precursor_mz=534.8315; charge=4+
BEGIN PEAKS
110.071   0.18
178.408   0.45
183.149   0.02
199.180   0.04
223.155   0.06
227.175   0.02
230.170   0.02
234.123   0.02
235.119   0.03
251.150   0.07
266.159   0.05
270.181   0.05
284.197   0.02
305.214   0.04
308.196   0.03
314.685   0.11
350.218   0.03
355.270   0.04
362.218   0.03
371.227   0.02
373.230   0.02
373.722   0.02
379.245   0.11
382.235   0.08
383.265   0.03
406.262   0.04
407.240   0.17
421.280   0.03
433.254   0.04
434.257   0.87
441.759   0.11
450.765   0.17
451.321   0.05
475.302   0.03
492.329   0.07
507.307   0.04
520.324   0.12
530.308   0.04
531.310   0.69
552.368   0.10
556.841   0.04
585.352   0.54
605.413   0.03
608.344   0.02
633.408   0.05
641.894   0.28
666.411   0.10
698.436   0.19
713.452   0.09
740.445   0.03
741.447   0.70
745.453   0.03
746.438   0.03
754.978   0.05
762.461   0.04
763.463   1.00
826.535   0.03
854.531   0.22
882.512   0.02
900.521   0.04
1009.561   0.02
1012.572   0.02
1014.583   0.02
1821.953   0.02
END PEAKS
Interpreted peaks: y_1+ +K(+304.21) = 451.32, y_2+ +T = 552.37, y_3+ +N = 666.41, y_4+ +P = 763.46, y_4++ = 382.24, y_5+ +H = 900.52, y_5++ = 450.77, y_6++ +L = 507.31, y_7++ +V = 556.84, y_8++ +G = 585.35, y_9++ +L = 641.89, y_10++ +L = 698.44, y_11++ +L = 754.98, b_1+ +(+304.21)-E = 434.26, b_2+ +P = 531.31, b_4+ +PL = 741.45, b_5+ +L = 854.53, y_4-H2O+ = 745.45, y_4-NH3+ = 746.44, y_4-H2O++ = 373.23, y_4-NH3++ = 373.72, y_5-H2O+ = 882.51, y_5-H2O++ = 441.76, a_1+ = 406.26, a_4+ = 713.45, a_5+ = 826.54, LL-CO internal = 199.18, LH-CO internal = 223.16, LL internal = 227.18, HP internal = 235.12, LH internal = 251.15, LGV internal = 270.18, LLG internal = 284.20, PPL internal = 308.20, VLH internal = 350.22, LLGV internal = 383.27, GVLH internal = 407.24, PPLL internal = 421.28, Imm-H = 110.07, cleaved tag = 305.21
Best match: (+304.21)-EPPLLLGVLHPNTK(+304.21) (0.99)
Modifications: a TMTpro tag on the N-terminus and a TMTpro tag on K14
Molecular formula: C87[13C]14H168N20[15N]4O25
Calculated mass: 2135.2964 Da
Share of listed intensity explained: 82%
Backbone bonds with an ion: 13 of 13
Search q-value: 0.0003
Species: Homo sapiens
Observed mass: 2135.297 Da
Order not fixed by the main ion series: none

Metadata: Sample from Homo sapiens. Sample details: strain: HCT116; material: cell lysate; extract: soluble fraction after 48-58 °C heat gradient; multiplexed treatments: water control, O-acetyl-ADP-ribose, ADP-ribose, nicotinamide, NAD, AMP (1 mM each). The protease used was trypsin. Run on Orbitrap Fusion Lumos, fragmented with HCD.